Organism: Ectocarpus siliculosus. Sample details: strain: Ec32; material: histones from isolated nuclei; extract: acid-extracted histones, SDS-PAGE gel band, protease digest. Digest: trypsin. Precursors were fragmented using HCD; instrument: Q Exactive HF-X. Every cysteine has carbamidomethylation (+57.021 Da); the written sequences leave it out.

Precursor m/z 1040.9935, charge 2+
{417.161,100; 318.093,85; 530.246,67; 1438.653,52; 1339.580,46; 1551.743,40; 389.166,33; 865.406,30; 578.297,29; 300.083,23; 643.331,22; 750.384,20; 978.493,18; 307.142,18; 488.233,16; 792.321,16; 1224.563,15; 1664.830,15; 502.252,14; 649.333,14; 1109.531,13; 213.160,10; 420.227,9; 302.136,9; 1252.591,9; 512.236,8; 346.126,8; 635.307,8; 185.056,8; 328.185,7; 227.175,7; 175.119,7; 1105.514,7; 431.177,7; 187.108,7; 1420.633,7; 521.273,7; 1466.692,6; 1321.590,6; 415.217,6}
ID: DSDVIIVDDMIDTAGTLCK [99%]
Precursor mass error: +1.0 ppm; Share of listed intensity explained: 88%; Protein match: ribose-phosphate diphosphokinase (Esi_0252_0005, D7FTL1); Order not shown by the fragments: D1-D3, C18-K19
Matched peaks:
{417.161,100 = b4; 318.093,85 = b3; 530.246,67 = b5; 1438.653,52 = y13; 1339.580,46 = y12; 1551.743,40 = y14; 389.166,33 = a4; 865.406,30 = y8; 578.297,29 = y5; 300.083,23 = b3-H2O; 643.331,22 = b6; 750.384,20 = y7; 978.493,18 = y9; 307.142,18 = y2; 488.233,16 = unknown; 792.321,16 = unknown; 1224.563,15 = y11; 1664.830,15 = y15; 502.252,14 = a5; 649.333,14 = y6; 1109.531,13 = y10; 213.160,10 = VI internal; 420.227,9 = y3; 302.136,9 = SDV internal; 1252.591,9 = unknown; 512.236,8 = b5-H2O; 346.126,8 = unknown; 635.307,8 = unknown; 185.056,8 = b2-H2O; 328.185,7 = DVI internal; 227.175,7 = II internal; 175.119,7 = unknown; 1105.514,7 = unknown; 431.177,7 = unknown; 187.108,7 = unknown; 1420.633,7 = y13-H2O; 521.273,7 = y4; 1466.692,6 = unknown; 1321.590,6 = unknown; 415.217,6 = SDVI internal}